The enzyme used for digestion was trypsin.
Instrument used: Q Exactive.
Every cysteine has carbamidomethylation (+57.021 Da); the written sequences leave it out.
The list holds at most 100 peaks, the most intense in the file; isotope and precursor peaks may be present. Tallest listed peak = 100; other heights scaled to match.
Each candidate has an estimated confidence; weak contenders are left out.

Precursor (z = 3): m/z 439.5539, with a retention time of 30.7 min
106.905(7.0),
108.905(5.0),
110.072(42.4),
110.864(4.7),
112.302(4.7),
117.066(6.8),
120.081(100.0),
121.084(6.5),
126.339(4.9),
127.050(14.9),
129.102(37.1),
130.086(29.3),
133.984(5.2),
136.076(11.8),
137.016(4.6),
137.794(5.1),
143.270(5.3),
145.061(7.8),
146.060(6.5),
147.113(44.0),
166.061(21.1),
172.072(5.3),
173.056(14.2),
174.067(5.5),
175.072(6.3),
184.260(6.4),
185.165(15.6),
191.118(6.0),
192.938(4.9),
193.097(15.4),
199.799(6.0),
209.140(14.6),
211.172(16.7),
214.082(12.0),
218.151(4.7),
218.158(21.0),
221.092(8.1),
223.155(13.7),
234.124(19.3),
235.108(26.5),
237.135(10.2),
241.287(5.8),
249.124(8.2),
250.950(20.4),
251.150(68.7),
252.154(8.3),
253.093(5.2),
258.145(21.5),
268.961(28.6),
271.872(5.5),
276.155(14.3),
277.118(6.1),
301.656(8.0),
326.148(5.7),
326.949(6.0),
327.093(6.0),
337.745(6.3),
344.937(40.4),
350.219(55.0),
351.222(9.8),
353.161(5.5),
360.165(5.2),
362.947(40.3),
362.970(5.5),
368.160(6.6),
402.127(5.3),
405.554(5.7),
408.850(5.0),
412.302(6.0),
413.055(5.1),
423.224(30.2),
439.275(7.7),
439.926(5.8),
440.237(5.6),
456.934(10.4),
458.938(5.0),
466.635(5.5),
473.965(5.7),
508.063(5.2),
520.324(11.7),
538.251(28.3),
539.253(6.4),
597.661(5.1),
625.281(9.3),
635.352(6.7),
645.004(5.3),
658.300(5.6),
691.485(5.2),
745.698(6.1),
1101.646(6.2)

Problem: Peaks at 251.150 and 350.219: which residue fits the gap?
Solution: The residue mass of valine (V) is 99.068, which matches the gap of 99.069.

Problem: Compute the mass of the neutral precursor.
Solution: 1315.640 Da; that is (m/z − 1.00728) times 3.

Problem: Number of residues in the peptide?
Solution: 12 residues.

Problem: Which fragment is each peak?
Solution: 120.081 is immonium F, 251.150 is b2, 350.219 is b3, 147.113 is y1, 110.072 is immonium H, 129.102 is y1-H2O, 423.224 is y3, 130.086 is y1-NH3, 538.251 is y4, 258.145 is y2-H2O, 127.050 is internal GS-H2O, 209.140 is internal HV-CO, 276.155 is y2, 173.056 is internal GD, 223.155 is a2, 520.324 is b5, 237.135 is internal HV, 351.222 is b3+i, 625.281 is y5, 252.154 is b2+i, 249.124 is internal FE-CO, 145.061 is internal GS, 117.066 is internal GS-CO, 635.352 is b6, 121.084 is immonium F+i, 539.253 is y4+i, 277.118 is internal FE

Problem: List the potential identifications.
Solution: LHVLGDGSDFEK 0.99

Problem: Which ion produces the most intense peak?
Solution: Identity of m/z 120.081: immonium F - the immonium ion of phenylalanine.

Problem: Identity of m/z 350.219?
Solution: m/z 350.219 represents b3, namely the first 3 residues (LHV), charge 1+.